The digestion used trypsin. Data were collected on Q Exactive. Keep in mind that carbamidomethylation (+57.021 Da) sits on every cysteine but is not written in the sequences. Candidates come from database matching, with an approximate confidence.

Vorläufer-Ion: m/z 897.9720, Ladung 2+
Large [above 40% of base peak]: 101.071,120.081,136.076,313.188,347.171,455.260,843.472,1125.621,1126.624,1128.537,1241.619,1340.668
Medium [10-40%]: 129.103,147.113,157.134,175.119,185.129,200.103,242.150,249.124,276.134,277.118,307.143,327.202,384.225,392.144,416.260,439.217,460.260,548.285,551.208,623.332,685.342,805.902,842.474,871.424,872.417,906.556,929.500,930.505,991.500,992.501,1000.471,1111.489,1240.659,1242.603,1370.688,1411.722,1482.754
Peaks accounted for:
| m/z | ion |
|---|---|
| 101.071 | immonium Q |
| 129.103 | y1-H2O |
| 147.113 | y1 |
| 157.134 | a2 |
| 185.129 | b2 |
| 242.150 | internal-AAV |
| 307.143 | y2 |
| 313.188 | b3 |
| 384.225 | b4 |
| 455.260 | b5 |
| 548.285 | y4 |
| 685.342 | y5 |
| 805.902 | y13^2 |
| 871.424 | y6 |
| 1000.471 | y7 |
| 1111.489 | y8-NH3 |
| 1128.537 | y8 |
| 1241.619 | y9 |
| 1340.668 | y10 |
| 1411.722 | y11 |
| 1482.754 | y12 |
Matches:
- ALQAAVLQEWHQLCK | firm
PTMs: only the fixed ones; Calculated monoisotopic mass: 1793.9247 Da; Bonds covered: 12 of 14